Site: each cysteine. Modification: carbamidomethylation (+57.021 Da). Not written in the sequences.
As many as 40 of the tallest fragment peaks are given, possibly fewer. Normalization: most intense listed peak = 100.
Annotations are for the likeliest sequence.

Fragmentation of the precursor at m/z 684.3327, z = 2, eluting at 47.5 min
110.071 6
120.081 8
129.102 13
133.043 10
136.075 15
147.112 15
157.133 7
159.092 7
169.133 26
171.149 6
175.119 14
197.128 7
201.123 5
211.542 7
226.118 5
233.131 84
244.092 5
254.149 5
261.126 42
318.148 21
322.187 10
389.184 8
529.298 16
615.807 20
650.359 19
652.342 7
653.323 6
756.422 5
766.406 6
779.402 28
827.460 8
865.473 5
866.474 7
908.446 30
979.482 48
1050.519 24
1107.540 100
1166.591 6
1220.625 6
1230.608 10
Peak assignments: y1 (175.119), y2 (322.187), y5 (650.359), y6 (779.402), y7 (908.446), y8 (979.482), y9 (1050.519), y10 (1107.540), y11 (1220.625), b2 (261.126), b3 (318.148), b4 (389.184), b2-CH4SO (197.128), b3-CH4SO (254.149), a2 (233.131), imm F (120.081)
ID: M[Oxidation]LGAAEESQLFR (99%)
Modifications: oxidation on M1; Chemical formula: C58H94N16O20S; Precursor error: -3.1 ppm; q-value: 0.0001; From protein: Probable caffeoyl-CoA O-methyltransferase 1 (LOC116287643, A0A6P8H3R2); Location: 85-96; Order taken from the database: S8-L10

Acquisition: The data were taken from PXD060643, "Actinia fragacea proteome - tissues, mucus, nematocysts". The specimen is from Actinia fragacea. Sample conditions: material: nematocysts; extract: SDT buffer protein extract, trypsin digest. Protein digestion was performed with trypsin. Data acquired on Q Exactive HF.